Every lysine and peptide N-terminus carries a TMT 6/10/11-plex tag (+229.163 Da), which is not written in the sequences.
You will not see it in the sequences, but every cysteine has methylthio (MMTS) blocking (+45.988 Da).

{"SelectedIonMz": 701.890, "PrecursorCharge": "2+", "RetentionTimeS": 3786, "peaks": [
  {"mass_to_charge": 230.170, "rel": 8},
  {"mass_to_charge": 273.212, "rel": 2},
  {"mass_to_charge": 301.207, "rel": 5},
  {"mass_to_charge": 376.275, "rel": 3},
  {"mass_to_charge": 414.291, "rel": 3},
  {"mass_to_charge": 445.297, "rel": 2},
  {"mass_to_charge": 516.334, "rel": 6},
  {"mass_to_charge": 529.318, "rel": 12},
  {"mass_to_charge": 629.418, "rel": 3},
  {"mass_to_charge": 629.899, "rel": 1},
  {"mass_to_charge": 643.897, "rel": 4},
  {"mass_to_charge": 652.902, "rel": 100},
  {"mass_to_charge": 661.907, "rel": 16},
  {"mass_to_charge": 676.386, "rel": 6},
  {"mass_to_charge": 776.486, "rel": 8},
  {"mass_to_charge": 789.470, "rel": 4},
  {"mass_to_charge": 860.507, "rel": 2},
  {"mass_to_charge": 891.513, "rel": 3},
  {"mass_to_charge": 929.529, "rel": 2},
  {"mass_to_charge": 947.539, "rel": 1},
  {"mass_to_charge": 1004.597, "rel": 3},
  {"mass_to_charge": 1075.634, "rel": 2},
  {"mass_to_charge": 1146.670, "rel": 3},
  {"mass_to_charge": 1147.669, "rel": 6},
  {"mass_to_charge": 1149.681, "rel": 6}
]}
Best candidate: ALDFIAS[Phospho]K
Reliability: secure
Could also be: n/a
Intensity explained: 81%; Bond coverage: 7 of 7; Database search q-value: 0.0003; Observed mass: 1401.765 Da
Fragment annotation: 376.275 -> y1+, 301.207 -> b1+, 414.291 -> b2+, 529.318 -> b3+, 676.386 -> b4+, 789.470 -> b5+, 860.507 -> b6+, 445.297 -> y2-H3PO4+, 516.334 -> y3-H3PO4+, 629.418 -> y4-H3PO4+, 776.486 -> y5-H3PO4+, 891.513 -> y6-H3PO4+, 1004.597 -> y7-H3PO4+, 929.529 -> b7-H3PO4+, 273.212 -> a1+, 652.902 -> prec-H3PO4++, 230.170 -> whole tag

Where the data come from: Sampled organism(s): Mus musculus. Sample conditions: strain: C57BL/6J; material: quadriceps muscle; extract: TiO2 phosphopeptide enrichment (acetyl-lysine flow-through); sex: female; mixed groups: young, aged, aged + Corylin, pooled reference. The proteins underwent trypsin digestion. The experiment used Orbitrap Fusion Lumos as its mass spectrometer.